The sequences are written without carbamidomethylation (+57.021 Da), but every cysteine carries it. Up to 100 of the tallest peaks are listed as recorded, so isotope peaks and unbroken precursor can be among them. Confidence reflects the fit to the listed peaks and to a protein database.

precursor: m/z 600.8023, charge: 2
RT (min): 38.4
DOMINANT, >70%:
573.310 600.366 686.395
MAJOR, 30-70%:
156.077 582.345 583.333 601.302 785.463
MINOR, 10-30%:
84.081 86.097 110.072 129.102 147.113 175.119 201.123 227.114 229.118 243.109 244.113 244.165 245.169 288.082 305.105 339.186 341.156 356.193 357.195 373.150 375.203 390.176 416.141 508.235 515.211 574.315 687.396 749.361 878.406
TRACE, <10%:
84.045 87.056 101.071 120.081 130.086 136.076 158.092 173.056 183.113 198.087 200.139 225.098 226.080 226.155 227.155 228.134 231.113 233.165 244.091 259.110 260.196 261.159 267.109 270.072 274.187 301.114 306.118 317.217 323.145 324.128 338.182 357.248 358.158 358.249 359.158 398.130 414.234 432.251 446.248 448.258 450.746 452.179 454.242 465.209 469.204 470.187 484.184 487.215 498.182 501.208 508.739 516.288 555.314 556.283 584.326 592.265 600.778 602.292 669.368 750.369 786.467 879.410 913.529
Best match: DGDQVIGNQVR
Conf.: confident
Close rivals: nothing close
Molecular formula: C48H81N17O19; Monoisotopic mass: 1199.5895 Da; Error: +0.5 ppm; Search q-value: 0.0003; Order not fixed by the main ion series: D1-G2, N8-Q9
Annotation: Q-NH3 immonium (84.045) | L/I immonium (86.097) | N immonium (87.056) | Q immonium (101.071) | y1-NH3 (158.092) | b2 (173.056) | y1 (175.119) | b3-H2O (270.072) | y2 (274.187) | b3 (288.082) | int(GDQ) (301.114) | b4-H2O (398.130) | b4 (416.141) | a5 (487.215) | b5-NH3 (498.182) | b5 (515.211) | y4 (516.288) | y5-NH3 (556.283) | y5 (573.310) | y5 M+1 (574.315) | y6-NH3 (669.368) | y6 (686.395) | y6 M+1 (687.396) | y7 (785.463) | y7 M+1 (786.467) | y8 (913.529)
Apparently also in the isolation window: ANHEFYYTR (2+, m/z 600.78): b3 (323.145) | y4 (602.292) | y5 (749.361) | y6 (878.406)

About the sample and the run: The analysed material came from Segatella baroniae B14. Conditions of this sample: strain: B14; material: cells; medium: M2-B. Enzyme: trypsin. Instrument = Q Exactive HF; fragmentation = HCD.